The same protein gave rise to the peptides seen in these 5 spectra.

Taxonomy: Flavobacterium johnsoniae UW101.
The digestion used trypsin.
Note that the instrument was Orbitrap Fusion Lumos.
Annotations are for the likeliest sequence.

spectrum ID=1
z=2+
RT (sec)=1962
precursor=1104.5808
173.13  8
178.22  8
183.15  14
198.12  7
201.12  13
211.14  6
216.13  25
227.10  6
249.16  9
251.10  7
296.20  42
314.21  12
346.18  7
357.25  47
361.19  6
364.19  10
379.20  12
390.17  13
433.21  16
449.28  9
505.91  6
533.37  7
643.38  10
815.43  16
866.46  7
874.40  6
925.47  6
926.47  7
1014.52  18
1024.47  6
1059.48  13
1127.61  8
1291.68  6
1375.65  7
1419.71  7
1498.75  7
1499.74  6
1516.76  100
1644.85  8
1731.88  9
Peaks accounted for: 357.25 = y3 | 643.38 = y6 | 815.43 = y8 | 1014.52 = y10 | 1127.61 = y11 | 1419.71 = y13 | 1516.76 = y14 | 1644.85 = y15 | 201.12 = b2 | 314.21 = b3 | 926.47 = b17++ | 925.47 = y9-H2O | 1498.75 = y14-H2O | 1499.74 = y14-NH3 | 296.20 = b3-H2O | 173.13 = a2 | 183.15 = internal-PI-CO | 198.12 = internal-SK-H2O | 211.14 = internal-PI | 216.13 = internal-SK | 227.10 = internal-PE | 251.10 = internal-YS | 346.18 = internal-SLY-H2O | 361.19 = internal-YSK-H2O | 364.19 = internal-SLY | 379.20 = internal-YSK | 390.17 = internal-PEY
Best match: ISLYSKPEYLAQGDNATPIK
Estimated probability: 0.99
Other candidates: none close

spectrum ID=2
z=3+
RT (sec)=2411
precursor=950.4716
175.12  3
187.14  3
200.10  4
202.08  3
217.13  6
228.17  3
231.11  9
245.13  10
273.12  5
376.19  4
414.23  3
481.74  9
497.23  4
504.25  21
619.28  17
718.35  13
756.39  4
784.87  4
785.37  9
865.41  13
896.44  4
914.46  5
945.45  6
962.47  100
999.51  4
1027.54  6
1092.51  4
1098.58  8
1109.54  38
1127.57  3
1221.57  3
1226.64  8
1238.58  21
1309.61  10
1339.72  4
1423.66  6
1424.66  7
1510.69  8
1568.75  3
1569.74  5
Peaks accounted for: 175.12 = y1 | 376.19 = y3 | 504.25 = y4 | 619.28 = y5 | 718.35 = y6 | 865.41 = y7 | 962.47 = y8 | 481.74 = y8++ | 1109.54 = y9 | 1238.58 = y10 | 1309.61 = y11 | 1423.66 = y12 | 1510.69 = y13 | 228.17 = b2 | 414.23 = b4 | 756.39 = b7 | 914.46 = b9 | 1027.54 = b10 | 1098.58 = b11 | 1226.64 = b12 | 1339.72 = b13 | 945.45 = y8-NH3 | 1092.51 = y9-NH3 | 896.44 = b9-H2O | 200.10 = internal-AQ | 202.08 = internal-SN | 217.13 = internal-FP-CO | 245.13 = internal-FP | 273.12 = internal-SNA | 1424.66 = y12 13C
Best match: VKEGVNEGTLAQLSNAEFPFVDQSNR
Estimated probability: 0.99
Other candidates: none close

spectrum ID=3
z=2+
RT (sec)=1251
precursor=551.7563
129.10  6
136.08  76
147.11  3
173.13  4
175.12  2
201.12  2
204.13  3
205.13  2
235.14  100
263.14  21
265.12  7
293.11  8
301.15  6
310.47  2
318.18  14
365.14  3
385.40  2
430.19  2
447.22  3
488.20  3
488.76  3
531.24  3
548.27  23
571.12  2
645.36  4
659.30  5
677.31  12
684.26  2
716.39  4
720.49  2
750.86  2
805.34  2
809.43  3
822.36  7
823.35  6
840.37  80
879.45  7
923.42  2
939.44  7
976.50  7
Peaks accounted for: 147.11 = y1 | 204.13 = y2 | 318.18 = y3 | 447.22 = y4 | 548.27 = y5 | 677.31 = y6 | 840.37 = y7 | 939.44 = y8 | 263.14 = b2 | 129.10 = y1-H2O | 301.15 = y3-NH3 | 430.19 = y4-NH3 | 531.24 = y5-NH3 | 659.30 = y6-H2O | 822.36 = y7-H2O | 823.35 = y7-NH3 | 235.14 = a2 | 265.12 = internal-YE-CO | 293.11 = internal-YE | 136.08 = imm(Y)
Best match: YVYETENGK
Estimated probability: 0.99
Other candidates: none close

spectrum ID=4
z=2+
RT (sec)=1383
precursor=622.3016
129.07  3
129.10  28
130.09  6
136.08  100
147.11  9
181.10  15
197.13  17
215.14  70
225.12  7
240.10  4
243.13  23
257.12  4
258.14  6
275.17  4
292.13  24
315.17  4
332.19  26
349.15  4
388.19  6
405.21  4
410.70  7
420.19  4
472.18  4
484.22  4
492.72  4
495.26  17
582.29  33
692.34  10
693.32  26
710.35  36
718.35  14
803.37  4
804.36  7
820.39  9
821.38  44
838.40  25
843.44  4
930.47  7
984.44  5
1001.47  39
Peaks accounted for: 147.11 = y1 | 275.17 = y2 | 332.19 = y3 | 495.26 = y4 | 582.29 = y5 | 710.35 = y6 | 838.40 = y7 | 1001.47 = y8 | 243.13 = b2 | 129.10 = y1-H2O | 130.09 = y1-NH3 | 258.14 = y2-NH3 | 315.17 = y3-NH3 | 692.34 = y6-H2O | 693.32 = y6-NH3 | 820.39 = y7-H2O | 821.38 = y7-NH3 | 410.70 = y7-H2O++ | 984.44 = y8-NH3 | 492.72 = y8-NH3++ | 225.12 = b2-H2O | 388.19 = b3-H2O | 215.14 = a2 | 257.12 = internal-QQ | 292.13 = internal-YQ | 349.15 = internal-YGQ | 405.21 = internal-LYQ | 420.19 = internal-YQQ | 136.08 = imm(Y)
Best match: ELYQQSYGQK
Estimated probability: 0.99
Other candidates: none close

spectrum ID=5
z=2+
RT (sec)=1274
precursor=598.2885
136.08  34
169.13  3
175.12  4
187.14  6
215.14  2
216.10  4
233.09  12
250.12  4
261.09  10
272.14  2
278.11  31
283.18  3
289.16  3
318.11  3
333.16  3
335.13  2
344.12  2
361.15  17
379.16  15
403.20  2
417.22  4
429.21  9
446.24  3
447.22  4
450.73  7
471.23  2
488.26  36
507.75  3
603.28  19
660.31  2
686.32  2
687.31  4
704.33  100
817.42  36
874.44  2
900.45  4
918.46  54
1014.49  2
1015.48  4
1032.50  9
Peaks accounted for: 175.12 = y1 | 289.16 = y2 | 417.22 = y3 | 488.26 = y4 | 603.28 = y5 | 704.33 = y6 | 817.42 = y7 | 918.46 = y8 | 1032.50 = y9 | 278.11 = b2 | 379.16 = b3 | 272.14 = y2-NH3 | 471.23 = y4-NH3 | 686.32 = y6-H2O | 687.31 = y6-NH3 | 900.45 = y8-H2O | 450.73 = y8-H2O++ | 1014.49 = y9-H2O | 1015.48 = y9-NH3 | 507.75 = y9-H2O++ | 261.09 = b2-NH3 | 361.15 = b3-H2O | 250.12 = a2 | 187.14 = internal-TI-CO | 215.14 = internal-TI | 216.10 = internal-NT | 136.08 = imm(Y)
Best match: YNTITDAQNR
Estimated probability: 0.99
Other candidates: none close

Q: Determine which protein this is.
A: Uncharacterized protein (Fjoh_0601, A5FMD1).